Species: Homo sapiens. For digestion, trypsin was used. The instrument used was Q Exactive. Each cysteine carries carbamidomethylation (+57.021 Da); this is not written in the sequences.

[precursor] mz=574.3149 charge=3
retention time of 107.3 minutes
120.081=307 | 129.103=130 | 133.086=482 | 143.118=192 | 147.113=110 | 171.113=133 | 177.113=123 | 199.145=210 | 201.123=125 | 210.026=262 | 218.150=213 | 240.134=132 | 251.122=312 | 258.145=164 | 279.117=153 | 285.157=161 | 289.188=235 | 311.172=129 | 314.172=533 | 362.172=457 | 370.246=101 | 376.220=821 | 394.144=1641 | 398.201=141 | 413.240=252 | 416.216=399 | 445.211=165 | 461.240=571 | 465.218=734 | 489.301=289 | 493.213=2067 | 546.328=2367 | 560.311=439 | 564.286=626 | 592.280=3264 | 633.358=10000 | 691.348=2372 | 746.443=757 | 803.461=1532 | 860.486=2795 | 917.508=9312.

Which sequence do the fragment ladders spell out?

The precursor is at m/z 574.3149, its charge is 3+, and its neutral mass is 1719.923 Da.

y ions: C-terminus first, starting mass water plus a proton (19.018):
y1 147.113: +128.095 = K
y2 218.150: +71.037 = A
y3 289.188: +71.038 = A
y4 376.220: +87.032 = S
y5 489.301: +113.081 = L/I
y6 546.328: +57.027 = G
y7 633.358: +87.030 = S
y8 746.443: +113.085 = L/I
y9 803.461: +57.018 = G
y10 860.486: +57.025 = G
y11 917.508: +57.022 = G
From the final y ion to the full peptide (MH+): 803.42 = a stretch of undetermined residues

b series, read from the N-terminus, starting from a proton (1.007):
b2 279.117: +278.110 = tentatively D + Y, or F + M, order unknown
b3 394.144: +115.027 = D
b4 493.213: +99.069 = V
b5 592.280: +99.067 = V
b6 691.348: +99.068 = V

Given the precursor mass, the b ion at 691.348 and the y ion at 917.508 break bonds that are 113.08 apart: L/I

Partial sequence: <gap 278.110>DVVVLGGGLSGLSAAK. I and L are not distinguished.

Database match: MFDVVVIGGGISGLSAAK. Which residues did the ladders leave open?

MF accounts for the 278.110 gap (calc. 278.109).
Whole peptide: calculated 1719.923 Da, measured 1719.923.

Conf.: almost certain, 99%
Ions assigned:
147.11  y1
218.15  y2
289.19  y3
376.22  y4
489.30  y5
546.33  y6
633.36  y7
746.44  y8
803.46  y9
860.49  y10
917.51  y11
279.12  b2
394.14  b3
493.21  b4
592.28  b5
691.35  b6
129.10  y1-H2O
201.12  y2-NH3
251.12  a2
465.22  a4
564.29  a5
143.12  int IG-CO
171.11  int IG
199.15  int VV
240.13  int GIS-H2O
258.15  int GIS
285.16  int IGGG
314.17  int DVV
362.17  int FDV
413.24  int DVVV
461.24  int FDVV
120.08  immonium F